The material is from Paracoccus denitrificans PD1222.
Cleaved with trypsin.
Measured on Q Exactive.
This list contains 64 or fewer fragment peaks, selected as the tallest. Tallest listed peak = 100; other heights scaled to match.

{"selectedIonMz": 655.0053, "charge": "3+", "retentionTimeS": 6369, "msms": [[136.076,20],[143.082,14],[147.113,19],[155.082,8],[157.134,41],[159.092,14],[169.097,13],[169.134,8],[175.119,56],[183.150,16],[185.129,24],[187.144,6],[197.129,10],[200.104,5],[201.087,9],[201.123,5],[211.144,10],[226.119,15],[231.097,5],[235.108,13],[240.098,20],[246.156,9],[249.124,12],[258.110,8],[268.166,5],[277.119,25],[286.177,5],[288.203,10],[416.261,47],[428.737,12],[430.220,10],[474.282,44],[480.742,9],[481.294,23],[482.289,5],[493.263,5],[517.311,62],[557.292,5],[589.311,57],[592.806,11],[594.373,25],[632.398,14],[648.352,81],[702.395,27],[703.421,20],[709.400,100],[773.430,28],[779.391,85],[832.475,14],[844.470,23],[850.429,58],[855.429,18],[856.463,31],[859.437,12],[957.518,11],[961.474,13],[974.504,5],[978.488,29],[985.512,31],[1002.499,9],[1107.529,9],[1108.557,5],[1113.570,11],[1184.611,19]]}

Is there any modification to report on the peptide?
Modifications to report: none.

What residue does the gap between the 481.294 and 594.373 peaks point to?
Observed difference: 113.079. Matching residue: leucine or isoleucine (L/I). Residue mass: 113.084.

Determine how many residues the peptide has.
It has 18 residues.

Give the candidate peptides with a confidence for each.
{"GRAPVLDFEQAMMTGLAR": "very likely"}

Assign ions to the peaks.
709.400 b7; 779.391 y7; 648.352 y6; 517.311 y5; 850.429 y8; 175.119 y1; 416.261 y4; 157.134 internal LA-CO; 985.512 b9; 856.463 b8; 978.488 y9; 594.373 b6; 277.119 internal FE; 185.129 internal LA; 481.294 b5; 240.098 internal EQ-H2O; 1184.611 b11; 169.097 internal AP; 249.124 internal FE-CO; 428.737 b8++; 1113.570 b10; 957.518 a9; 592.806 b11++; 197.129 internal PV; 1107.529 y10; 480.742 y9-H2O++; 246.156 y2; 169.134 internal PV-CO; 258.110 internal EQ; 200.104 internal QA; 268.166 internal APV; 493.263 b9++; 557.292 b10++

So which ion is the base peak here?
The ion b7 accounts for m/z 709.400: the first 7 residues (GRAPVLD), charge 1+.